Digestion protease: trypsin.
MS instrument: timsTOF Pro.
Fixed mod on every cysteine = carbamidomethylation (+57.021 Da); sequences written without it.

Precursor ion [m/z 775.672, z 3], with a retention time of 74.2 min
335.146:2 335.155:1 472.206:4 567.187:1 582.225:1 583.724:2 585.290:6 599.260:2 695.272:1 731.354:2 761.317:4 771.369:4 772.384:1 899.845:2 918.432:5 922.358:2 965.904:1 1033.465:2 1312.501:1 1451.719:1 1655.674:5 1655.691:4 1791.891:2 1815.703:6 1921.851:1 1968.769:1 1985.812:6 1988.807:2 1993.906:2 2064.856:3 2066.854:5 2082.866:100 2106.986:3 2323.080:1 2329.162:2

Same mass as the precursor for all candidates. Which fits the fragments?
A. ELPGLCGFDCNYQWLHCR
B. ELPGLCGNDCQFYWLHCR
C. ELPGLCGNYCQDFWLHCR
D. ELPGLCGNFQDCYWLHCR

Answer: C
Matched b and y fragment ions: 8 for A, 8 for B, 10 for C and 8 for D.

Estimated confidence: confident, 99%
Peaks accounted for:
y2: 335.146
y3: 472.206
internal YCQD: 567.187
y4: 585.290
internal PGLCGN: 599.260
y5: 771.369
y13-NH3++: 899.845
y6: 918.432
y7: 1033.465
y12: 1655.691
y13: 1815.703
y15-NH3: 1968.769
y15: 1985.812
y16-H2O: 2064.856
y16: 2082.866